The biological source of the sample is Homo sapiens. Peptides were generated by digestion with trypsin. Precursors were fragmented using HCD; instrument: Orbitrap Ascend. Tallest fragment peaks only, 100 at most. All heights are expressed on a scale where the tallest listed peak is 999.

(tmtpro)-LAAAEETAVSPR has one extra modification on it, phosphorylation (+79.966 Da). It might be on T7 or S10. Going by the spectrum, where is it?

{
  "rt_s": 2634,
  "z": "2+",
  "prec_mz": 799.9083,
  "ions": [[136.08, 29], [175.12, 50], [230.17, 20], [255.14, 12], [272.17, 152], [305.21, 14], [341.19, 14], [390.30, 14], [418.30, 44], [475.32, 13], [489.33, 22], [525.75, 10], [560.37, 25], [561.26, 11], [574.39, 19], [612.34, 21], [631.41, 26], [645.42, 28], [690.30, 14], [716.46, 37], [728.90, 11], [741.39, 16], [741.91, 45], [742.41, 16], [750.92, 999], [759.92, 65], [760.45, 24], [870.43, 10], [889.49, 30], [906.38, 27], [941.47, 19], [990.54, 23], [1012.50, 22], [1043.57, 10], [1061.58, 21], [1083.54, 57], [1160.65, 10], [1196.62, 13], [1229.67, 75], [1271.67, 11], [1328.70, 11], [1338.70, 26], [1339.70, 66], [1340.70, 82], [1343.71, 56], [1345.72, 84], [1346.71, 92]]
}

Placement on S10 fits b7 at 990.54, b8 at 1061.58 and b9 at 1160.65; placement on T7 does not. The modification sits at S10, so the peptide is (tmtpro)-LAAAEETAVS(ph)PR.

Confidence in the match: 0.99
Annotation:
ion	m/z
y1	175.12
y2-NH3	255.14
y2	272.17
whole tag	305.21
y3-H3PO4	341.19
a1	390.30
b1	418.30
b2	489.33
b3	560.37
y6-H3PO4	612.34
b4	631.41
y7-H3PO4	741.39
precursor-H3PO4++	750.92
b5	760.45
y8-H3PO4	870.43
b6	889.49
y9-H3PO4	941.47
b7	990.54
y10-H3PO4	1012.50
b8-H2O	1043.57
b8	1061.58
y11-H3PO4	1083.54
b9	1160.65
b10-H3PO4	1229.67